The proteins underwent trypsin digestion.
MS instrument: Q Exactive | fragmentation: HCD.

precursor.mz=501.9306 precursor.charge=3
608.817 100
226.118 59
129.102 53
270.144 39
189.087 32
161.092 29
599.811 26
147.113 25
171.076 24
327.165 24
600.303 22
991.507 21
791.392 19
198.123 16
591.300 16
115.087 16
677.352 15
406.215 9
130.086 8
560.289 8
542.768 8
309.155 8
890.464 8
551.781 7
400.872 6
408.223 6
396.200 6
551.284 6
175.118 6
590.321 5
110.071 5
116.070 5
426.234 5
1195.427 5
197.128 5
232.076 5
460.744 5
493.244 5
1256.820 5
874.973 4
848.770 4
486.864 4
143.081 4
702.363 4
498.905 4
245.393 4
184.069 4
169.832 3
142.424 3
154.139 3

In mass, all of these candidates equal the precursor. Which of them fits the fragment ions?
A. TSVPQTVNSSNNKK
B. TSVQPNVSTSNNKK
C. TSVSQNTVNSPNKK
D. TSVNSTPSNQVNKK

TSVPQTVNSSNNKK, option A. For the b and y ions, the match counts are 10 for A, 5 for B, 3 for C and 3 for D.

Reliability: very high
Annotation:
129.102: y1-H2O
130.086: y1-NH3
147.113: y1
161.092: a2
171.076: b2-H2O
189.087: b2
197.128: int(VP)
198.123: int(PQ-CO)
226.118: int(PQ)
270.144: b3-H2O
309.155: int(PQT-H2O)
327.165: int(PQT)
396.200: y7^2
426.234: int(VPQT)
551.284: y10-H2O^2
551.781: y10-NH3^2
560.289: y10^2
590.321: y5
599.811: y11-H2O^2
600.303: y11-NH3^2
608.817: y11^2
677.352: y6
791.392: y7
890.464: y8
991.507: y9